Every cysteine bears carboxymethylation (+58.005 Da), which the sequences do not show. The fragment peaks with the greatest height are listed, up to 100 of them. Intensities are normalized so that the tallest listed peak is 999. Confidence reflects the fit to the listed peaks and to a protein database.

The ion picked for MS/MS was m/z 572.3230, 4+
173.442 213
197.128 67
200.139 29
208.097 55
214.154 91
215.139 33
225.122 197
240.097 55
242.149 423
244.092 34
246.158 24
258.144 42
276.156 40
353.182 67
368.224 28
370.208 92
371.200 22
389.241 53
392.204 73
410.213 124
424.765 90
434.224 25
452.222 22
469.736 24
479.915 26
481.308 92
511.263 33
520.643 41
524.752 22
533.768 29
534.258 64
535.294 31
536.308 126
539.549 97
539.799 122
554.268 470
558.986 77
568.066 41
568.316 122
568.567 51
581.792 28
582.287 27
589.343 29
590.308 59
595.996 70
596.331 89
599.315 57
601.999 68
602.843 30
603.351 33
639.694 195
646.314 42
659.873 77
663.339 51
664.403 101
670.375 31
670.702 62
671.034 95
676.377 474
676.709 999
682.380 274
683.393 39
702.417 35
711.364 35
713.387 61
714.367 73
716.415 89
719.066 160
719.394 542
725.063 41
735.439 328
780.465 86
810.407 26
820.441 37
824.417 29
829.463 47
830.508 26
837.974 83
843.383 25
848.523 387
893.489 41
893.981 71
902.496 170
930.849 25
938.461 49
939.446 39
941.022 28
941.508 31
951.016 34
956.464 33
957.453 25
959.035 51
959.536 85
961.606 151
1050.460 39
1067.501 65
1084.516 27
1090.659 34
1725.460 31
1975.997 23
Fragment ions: 276.156 y2+, 389.241 y3+, 536.308 y4+, 664.403 y5+, 735.439 y6+, 368.224 y6++, 848.523 y7+, 424.765 y7++, 961.606 y8+, 481.308 y8++, 1090.659 y9+, 659.873 y11++, 716.415 y12++, 780.465 y13++, 520.643 y13+++, 837.974 y14++, 558.986 y14+++, 902.496 y15++, 601.999 y15+++, 959.035 y16++, 639.694 y16+++, 682.380 y17+++, 725.063 y18+++, 242.149 b2+, 370.208 b3+, 663.339 b11++, 258.144 y2-H2O+, 830.508 y7-H2O+, 829.463 y14-NH3++, 893.489 y15-H2O++, 893.981 y15-NH3++, 225.122 b2-NH3+, 353.182 b3-NH3+, 590.308 b10-NH3++, 711.364 b12-NH3++, 214.154 a2+, 568.066 prec-NH3++++, 200.139 int. AK, 244.092 int. NE, 959.536 y16++ isotope
Plausible peptides: {"LQQLEDKLNNELLAKFLEK": "99%"}
Modifications: none
Formula: C103H172N26O32
Precursor error: -0.1 ppm
Matched intensity: 43%
Bond coverage: 16 of 18
Observed mass: 2285.263 Da
Order taken from the database: E18-K19

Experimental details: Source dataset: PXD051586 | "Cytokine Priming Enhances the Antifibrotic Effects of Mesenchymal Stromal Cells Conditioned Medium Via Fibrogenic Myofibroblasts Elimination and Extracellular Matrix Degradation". The sample was prepared from Homo sapiens. The study tests whether conditioned medium from human adipose-derived mesenchymal stromal cells promotes fibrosis resolution in vitro, and whether cytokine priming of the cells enhances this effect. The secreted proteome of resting and cytokine-primed stromal cell conditioned medium from four donors was profiled by label-free LC-MS/MS. Sample conditions: strain: adipose-derived mesenchymal stromal cells; material: conditioned medium; treatment: none (resting); extract: proteins retained on 3 kDa filter. Enzyme: trypsin. Spectra from Orbitrap Fusion.